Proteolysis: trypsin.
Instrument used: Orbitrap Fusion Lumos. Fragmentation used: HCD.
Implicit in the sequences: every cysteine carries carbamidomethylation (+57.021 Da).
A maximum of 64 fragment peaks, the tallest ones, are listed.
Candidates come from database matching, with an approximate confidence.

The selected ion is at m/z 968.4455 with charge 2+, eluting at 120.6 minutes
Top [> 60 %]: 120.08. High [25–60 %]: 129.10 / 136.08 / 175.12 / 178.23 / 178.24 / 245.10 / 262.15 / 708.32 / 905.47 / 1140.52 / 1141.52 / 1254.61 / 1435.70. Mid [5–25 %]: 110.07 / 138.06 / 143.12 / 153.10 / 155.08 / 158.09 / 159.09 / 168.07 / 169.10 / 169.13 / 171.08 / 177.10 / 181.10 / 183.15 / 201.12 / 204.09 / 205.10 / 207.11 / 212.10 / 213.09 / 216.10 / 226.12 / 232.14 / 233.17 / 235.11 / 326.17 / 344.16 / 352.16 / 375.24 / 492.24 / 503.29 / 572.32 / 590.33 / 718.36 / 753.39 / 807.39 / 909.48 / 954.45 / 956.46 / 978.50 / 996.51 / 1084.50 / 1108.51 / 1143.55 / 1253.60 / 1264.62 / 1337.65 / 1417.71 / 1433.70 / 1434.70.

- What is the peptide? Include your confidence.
  GFFSPM[Oxidation]LGEFVSETESR
Match confidence: 0.85
Competing matches: GFFSP[Oxidation]MLGEFVSETESR 0.10

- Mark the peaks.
  m/z 120.08: F immonium
m/z 158.09: y1-NH3
m/z 175.12: y1
m/z 177.10: a2
m/z 205.10: b2
m/z 262.15: y2
m/z 352.16: b3
m/z 492.24: y4
m/z 708.32: y6
m/z 807.39: y7
m/z 954.45: y8
m/z 1140.52: y10
m/z 1253.60: y11
m/z 1433.70: y13-CH4SO
m/z 1434.70: y13-CH4SO isotope
m/z 1435.70: y13-CH4SO 2nd isotope

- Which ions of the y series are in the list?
  y1, y2, y4, y6, y7, y8, y10 and y11.

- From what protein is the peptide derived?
  Fibrinogen alpha chain (FGA, P02671), residues 531 to 547.